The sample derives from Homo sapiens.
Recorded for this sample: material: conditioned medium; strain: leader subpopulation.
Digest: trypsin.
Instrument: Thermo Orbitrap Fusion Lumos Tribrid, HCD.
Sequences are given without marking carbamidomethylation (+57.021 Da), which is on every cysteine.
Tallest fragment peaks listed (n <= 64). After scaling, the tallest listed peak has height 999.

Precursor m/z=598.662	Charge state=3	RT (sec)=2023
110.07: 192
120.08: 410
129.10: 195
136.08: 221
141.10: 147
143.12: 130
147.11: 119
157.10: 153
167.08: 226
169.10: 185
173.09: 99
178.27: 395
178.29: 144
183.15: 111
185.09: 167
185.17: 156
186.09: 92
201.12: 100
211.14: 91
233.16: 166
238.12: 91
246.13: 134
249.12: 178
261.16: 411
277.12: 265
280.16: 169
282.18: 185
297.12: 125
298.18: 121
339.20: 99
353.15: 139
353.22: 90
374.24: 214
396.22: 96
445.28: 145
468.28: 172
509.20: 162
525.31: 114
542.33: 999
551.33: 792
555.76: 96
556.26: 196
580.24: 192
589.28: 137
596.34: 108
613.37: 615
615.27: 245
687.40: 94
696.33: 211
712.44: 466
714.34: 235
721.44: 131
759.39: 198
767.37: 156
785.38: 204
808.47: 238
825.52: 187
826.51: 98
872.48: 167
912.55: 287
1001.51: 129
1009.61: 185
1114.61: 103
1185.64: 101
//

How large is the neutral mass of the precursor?
1792.964 Da; that is (m/z − 1.00728) times 3.

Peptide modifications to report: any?
Modifications to report: none.

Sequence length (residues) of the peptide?
18 amino acid residues.

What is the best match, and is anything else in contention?
QGQETAVAPSLVAPALNK
Posterior probability: 99%

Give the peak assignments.
542.33 = y5 | 613.37 = y6 | 712.44 = y7 | 261.16 = y2 | 912.55 = y9 | 615.27 = b6 | 714.34 = b7 | 374.24 = y3 | 696.33 = b7-H2O | 785.38 = b8 | 129.10 = y1-H2O | 825.52 = y8 | 282.18 = internal PAL | 1009.61 = y10 | 280.16 = internal PSL-H2O | 767.37 = b8-H2O | 445.28 = y4 | 297.12 = b3-NH3 | 298.18 = internal PSL | 147.11 = y1 | 596.34 = y6-NH3 | 339.20 = internal AVAP | 396.22 = internal PALN | 186.09 = b2 | 353.22 = internal APAL

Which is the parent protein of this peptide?
Microtubule-associated protein RP/EB family member 1 (MAPRE1, Q15691), residues 131 to 148.

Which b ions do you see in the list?
b2, b6, b7 and b8.